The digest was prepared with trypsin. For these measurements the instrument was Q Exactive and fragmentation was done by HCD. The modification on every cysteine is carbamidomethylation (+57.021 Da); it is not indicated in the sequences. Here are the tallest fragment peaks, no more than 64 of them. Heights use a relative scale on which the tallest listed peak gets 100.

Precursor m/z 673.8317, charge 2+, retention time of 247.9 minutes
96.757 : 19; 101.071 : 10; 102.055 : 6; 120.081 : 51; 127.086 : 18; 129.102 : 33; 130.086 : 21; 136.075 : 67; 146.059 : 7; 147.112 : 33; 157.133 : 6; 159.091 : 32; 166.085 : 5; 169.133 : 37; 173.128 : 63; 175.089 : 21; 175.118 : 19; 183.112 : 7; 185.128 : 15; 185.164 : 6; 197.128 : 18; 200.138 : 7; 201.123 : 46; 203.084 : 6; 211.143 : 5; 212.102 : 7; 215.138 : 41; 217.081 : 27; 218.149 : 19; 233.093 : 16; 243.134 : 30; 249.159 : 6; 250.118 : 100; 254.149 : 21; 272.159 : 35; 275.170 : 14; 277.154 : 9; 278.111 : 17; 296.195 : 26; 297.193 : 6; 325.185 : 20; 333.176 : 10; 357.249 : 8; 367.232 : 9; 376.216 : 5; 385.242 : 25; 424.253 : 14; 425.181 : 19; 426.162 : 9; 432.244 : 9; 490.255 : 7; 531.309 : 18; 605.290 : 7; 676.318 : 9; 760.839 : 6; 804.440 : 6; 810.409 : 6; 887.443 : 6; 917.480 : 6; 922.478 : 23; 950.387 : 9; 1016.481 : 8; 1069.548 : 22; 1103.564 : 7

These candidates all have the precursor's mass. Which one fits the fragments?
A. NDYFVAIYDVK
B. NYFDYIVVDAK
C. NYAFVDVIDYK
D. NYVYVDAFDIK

Best fit: B
b and y ions matched: 1 for A, 9 for B, 4 for C and 3 for D.

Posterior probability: 0.99
Fragment assignments:
m/z 147.112: y1
m/z 218.149: y2
m/z 333.176: y3
m/z 432.244: y4
m/z 531.309: y5
m/z 922.478: y8
m/z 1069.548: y9
m/z 278.111: b2
m/z 425.181: b3
m/z 129.102: y1-H2O
m/z 130.086: y1-NH3
m/z 200.138: y2-H2O
m/z 201.123: y2-NH3
m/z 250.118: a2
m/z 426.162: int. YFD
m/z 120.081: Imm-F
m/z 136.075: Imm-Y
Looks chimeric with: ISLALPVGAVM[+15.9949]NCADNTGAK/3 at m/z 673.34, with y3 275.170, y4 376.216, b4 385.242, y6 605.290, y7 676.318